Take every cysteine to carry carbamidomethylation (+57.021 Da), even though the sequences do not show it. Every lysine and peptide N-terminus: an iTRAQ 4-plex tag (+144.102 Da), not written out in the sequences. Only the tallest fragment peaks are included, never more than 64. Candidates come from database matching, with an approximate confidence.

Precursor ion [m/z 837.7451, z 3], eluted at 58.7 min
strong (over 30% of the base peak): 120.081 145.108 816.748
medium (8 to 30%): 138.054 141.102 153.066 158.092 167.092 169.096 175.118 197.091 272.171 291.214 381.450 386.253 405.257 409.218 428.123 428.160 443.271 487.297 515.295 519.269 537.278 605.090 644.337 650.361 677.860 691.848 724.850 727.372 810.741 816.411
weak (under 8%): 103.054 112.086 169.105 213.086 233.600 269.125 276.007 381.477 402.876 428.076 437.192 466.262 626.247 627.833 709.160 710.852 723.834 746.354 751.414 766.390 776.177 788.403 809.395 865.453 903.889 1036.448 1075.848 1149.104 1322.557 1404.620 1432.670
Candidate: LQEEM[Oxidation]LQREEAENTLQSFR
Chance of being right: 0.99
Alternatives: none close
Molecular formula: C102[13C]3H171N30[15N]O38S; Precursor error: -2.3 ppm; Share of listed intensity explained: 37%; Bonds covered: 9 of 18; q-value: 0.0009; Species: Homo sapiens; Residues whose order the peaks leave open: L1-Q2, M5-E12, S17-F18
Ions assigned: 175.118 = y1 | 409.218 = y3 | 537.278 = y4 | 650.361 = y5 | 751.414 = y6 | 865.453 = y7 | 386.253 = b2 | 515.295 = b3 | 644.337 = b4 | 158.092 = y1-NH3 | 519.269 = y4-H2O | 727.372 = b5-CH4SO | 487.297 = a3 | 816.411 = precursor-CH4SO 3+ | 112.086 = imm. R-NH3 | 120.081 = imm. F | 145.108 = intact tag

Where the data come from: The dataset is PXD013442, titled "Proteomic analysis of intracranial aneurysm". The material is from Homo sapiens. Sample conditions: material: brain vessel tissue; groups in itraq mix: control and three intracranial aneurysm subgroups (pooled). The protease used was trypsin. Setup: LTQ Orbitrap, HCD.